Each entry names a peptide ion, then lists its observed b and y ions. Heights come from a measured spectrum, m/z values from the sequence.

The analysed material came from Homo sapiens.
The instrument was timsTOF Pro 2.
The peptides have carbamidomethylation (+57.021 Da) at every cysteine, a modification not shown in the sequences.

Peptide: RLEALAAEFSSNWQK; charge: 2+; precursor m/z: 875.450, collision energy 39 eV
270.192[571][b2]  399.235[389][b3]  461.251[444][y3]  470.272[198][b4]  575.294[444][y4]  583.356[675][b5]
654.393[508][b6]  662.326[516][y5]  725.430[913][b7]  749.358[428][y6]  854.473[1000][b8]  896.426[437][y7]
1001.541[968][b9]  1088.573[87][b10]  1096.506[71][y9]  1175.605[881][b11]  1289.648[79][b12]  1475.728[492][b13]

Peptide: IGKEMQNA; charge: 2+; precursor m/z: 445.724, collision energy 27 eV
299.208[490][b3]  332.156[552][y3]  428.250[1000][b4]  559.291[352][b5]  592.240[800][y5]  687.349[510][b6]
720.334[800][y6]  777.356[828][y7]  801.392[531][b7]

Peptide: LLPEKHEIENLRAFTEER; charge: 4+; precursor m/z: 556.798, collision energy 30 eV
568.296[728][y9^2]  681.320[524][y5]  689.360[1000][y11^2]  753.881[728][y12^2]  886.458[932][y14^2]

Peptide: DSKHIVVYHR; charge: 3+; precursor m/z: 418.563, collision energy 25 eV
234.614[160][b4^2]  238.124[321][y3^2]  312.178[394][y2]  462.264[190][y7^2]  468.220[438][b4]  475.241[380][y3]
526.312[179][y8^2]  574.310[1000][y4]  581.304[625][b5]  673.378[408][y5]  680.373[177][b6]  786.462[98][y6]
923.521[106][y7]

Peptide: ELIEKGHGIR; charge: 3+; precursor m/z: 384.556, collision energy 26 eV
241.645[222][y4^2]  334.204[195][y6^2]  345.224[416][y3]  455.267[235][y8^2]  482.283[348][y4]  539.305[1000][y5]
667.400[174][y6]  670.377[52][b6]  796.442[391][y7]  909.526[140][y8]